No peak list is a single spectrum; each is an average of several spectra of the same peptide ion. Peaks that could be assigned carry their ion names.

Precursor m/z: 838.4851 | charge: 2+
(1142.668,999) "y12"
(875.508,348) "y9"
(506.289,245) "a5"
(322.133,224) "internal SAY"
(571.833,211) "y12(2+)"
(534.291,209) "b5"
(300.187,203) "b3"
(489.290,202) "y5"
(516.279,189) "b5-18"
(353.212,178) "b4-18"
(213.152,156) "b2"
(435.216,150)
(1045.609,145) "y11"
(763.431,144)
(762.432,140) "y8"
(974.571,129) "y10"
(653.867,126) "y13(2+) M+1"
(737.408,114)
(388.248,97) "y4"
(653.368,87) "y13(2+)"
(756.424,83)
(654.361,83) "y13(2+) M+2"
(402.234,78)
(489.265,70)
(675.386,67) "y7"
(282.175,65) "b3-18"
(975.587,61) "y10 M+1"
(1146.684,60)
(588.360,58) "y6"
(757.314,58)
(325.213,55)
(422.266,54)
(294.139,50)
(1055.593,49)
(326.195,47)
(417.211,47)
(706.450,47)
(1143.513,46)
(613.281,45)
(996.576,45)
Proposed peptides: {"LVSAYPAVLSSVTLGAK": "confident"}
PTMs: none; Molecular formula: C77H130N18O23; Calculated monoisotopic mass: 1674.9556 Da; Cleavages seen: 12 of 16

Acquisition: The sample under study is from Zea mays. Fragmentation: CID.